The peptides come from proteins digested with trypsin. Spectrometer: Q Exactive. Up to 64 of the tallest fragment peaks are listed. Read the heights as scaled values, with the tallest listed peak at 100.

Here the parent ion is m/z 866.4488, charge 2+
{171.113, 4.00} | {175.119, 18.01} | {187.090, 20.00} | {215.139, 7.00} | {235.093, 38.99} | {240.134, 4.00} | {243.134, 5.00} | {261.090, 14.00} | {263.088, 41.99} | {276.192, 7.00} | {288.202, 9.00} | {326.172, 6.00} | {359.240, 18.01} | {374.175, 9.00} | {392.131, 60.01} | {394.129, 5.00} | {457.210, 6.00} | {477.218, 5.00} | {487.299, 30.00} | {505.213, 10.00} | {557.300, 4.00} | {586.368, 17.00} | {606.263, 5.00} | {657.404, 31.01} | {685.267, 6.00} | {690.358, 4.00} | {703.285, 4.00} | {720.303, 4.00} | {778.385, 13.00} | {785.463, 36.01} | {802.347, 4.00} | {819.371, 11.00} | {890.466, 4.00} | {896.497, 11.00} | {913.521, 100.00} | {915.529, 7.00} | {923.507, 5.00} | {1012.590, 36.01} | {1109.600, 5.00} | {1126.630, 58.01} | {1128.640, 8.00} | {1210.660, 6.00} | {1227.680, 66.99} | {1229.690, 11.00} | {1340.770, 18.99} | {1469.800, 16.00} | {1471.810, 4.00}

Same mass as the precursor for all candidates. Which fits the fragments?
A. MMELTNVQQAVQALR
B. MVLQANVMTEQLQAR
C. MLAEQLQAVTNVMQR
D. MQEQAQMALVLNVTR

MMELTNVQQAVQALR, listed as A. Matches among the b and y ions: 19 for A, 2 for B, 1 for C and 1 for D.

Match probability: 0.99
Ions assigned: y1 = 175.119, y2 = 288.202, y3 = 359.240, y4 = 487.299, y5 = 586.368, y6 = 657.404, y7 = 785.463, y8 = 913.521, y9 = 1012.590, y10 = 1126.630, y11 = 1227.680, y12 = 1340.770, y13 = 1469.800, b2 = 263.088, b3 = 392.131, b4 = 505.213, b5 = 606.263, b6 = 720.303, b7 = 819.371, y8-NH3 = 896.497, y10-NH3 = 1109.600, y11-NH3 = 1210.660, b6-NH3 = 703.285, b7-NH3 = 802.347, a2 = 235.093, a4 = 477.218, int(AV) = 171.113, int(LT) = 215.139, int(EL) = 243.134, int(ME) = 261.090, int(MEL) = 374.175